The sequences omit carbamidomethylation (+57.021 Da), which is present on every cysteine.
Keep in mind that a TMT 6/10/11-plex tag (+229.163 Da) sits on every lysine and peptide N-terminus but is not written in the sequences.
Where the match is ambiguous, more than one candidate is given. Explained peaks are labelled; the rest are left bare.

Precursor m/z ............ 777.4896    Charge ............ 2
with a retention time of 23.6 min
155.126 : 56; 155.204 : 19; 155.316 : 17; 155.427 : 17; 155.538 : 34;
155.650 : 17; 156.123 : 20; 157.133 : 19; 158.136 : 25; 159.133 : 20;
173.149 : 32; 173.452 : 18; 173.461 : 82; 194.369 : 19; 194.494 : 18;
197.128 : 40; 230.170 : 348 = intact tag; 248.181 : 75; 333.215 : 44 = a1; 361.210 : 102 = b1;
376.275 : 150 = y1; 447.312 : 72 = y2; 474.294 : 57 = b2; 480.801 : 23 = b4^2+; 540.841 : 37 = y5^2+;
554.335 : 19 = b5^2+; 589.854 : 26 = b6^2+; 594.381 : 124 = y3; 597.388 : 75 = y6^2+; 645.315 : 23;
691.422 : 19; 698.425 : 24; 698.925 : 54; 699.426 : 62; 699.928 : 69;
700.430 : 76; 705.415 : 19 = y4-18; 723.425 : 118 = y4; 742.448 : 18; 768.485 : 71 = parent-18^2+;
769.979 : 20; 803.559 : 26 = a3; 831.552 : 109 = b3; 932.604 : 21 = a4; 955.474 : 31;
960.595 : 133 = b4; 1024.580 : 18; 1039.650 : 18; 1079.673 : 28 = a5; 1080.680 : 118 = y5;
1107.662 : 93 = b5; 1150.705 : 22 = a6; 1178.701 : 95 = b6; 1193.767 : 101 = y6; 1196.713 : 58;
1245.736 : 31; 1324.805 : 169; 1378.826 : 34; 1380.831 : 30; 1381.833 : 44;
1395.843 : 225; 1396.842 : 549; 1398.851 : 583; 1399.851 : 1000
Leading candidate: MLKEFAK
Match confidence: confident
Chemical formula: C64[13C]12H127N12[15N]3O16S

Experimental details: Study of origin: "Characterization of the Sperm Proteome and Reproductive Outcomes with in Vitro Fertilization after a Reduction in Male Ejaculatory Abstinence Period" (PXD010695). The analysed material came from Homo sapiens. Recorded for this sample: material: sperm from semen; clinical group: normal. The digest was prepared with trypsin. Mass spectrometer: Orbitrap Fusion. Fragmentation method: HCD.